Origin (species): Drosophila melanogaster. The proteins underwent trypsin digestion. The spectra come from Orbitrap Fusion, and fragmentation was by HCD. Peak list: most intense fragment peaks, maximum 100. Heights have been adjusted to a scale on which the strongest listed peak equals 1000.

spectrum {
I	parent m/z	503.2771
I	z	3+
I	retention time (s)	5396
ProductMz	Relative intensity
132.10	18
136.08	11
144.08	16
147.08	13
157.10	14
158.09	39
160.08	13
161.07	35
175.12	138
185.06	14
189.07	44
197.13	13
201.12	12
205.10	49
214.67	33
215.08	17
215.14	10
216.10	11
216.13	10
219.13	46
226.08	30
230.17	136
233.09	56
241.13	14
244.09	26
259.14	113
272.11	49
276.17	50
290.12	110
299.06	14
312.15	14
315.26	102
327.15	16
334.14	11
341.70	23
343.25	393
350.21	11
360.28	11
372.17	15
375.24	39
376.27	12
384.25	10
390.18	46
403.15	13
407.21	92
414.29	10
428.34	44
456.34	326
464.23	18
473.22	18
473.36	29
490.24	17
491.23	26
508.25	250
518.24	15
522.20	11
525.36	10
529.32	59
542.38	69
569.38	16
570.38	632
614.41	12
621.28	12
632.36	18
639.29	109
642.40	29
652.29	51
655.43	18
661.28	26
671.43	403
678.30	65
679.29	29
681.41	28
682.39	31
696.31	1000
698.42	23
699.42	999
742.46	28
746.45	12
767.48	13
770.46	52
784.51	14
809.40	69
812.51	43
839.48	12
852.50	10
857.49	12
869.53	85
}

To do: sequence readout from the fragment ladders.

The precursor ion (m/z 503.2771, charge 3+) has a neutral mass of 1506.809 Da.

Start at 19.018 (water plus a proton) and follow the y series from the C-terminus:
y1 175.12: +156.10 = R
y2 276.17: +101.05 = T
y3 407.21: +131.04 = M
y4 508.25: +101.04 = T
y5 639.29: +131.04 = M
y6 696.31: +57.02 = G
y7 809.40: +113.09 = L/I
MH+ - last y ion: 698.42 = residues not identified by this step

The b ladder begins at 1.007 (a proton) and is read from the N-terminus:
b1 343.25: +342.24 = L/I with the terminal +229.16
b2 456.34: +113.09 = L/I
b3 570.38: +114.04 = N
b4 699.42: +129.04 = E
b5 812.51: +113.09 = L/I
b6 869.53: +57.02 = G

The peptide comes out as (tmt)-LINEIGMTMTR, calculated mass 1506.810 Da. These steps cannot tell L from I.

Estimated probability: 0.99
Fragment annotation:
  175.12 y1 +R
  276.17 y2 +T
  407.21 y3 +M
  508.25 y4 +T
  639.29 y5 +M
  696.31 y6 +G
  809.40 y7 +I
  343.25 b1 +(tmt)-L
  456.34 b2 +I
  570.38 b3 +N
  699.42 b4 +E
  812.51 b5 +I
  869.53 b6 +G
  158.09 y1-NH3
  259.14 y2-NH3
  390.18 y3-NH3
  490.24 y4-H2O
  491.23 y4-NH3
  621.28 y5-H2O
  678.30 y6-H2O
  679.29 y6-NH3
  518.24 y9-NH3(2+)
  681.41 b4-H2O
  682.39 b4-NH3
  852.50 b6-NH3
  315.26 a1
  428.34 a2
  542.38 a3
  671.43 a4
  784.51 a5
  161.07 internal GM-CO
  189.07 internal GM
  205.10 internal MT-CO
  215.08 internal MT-H2O
  216.10 internal NE-CO
  226.08 internal NE-H2O
  233.09 internal MT
  244.09 internal NE
  272.11 internal GMT-H2O
  290.12 internal GMT
  334.14 internal TMT
  230.17 tag ion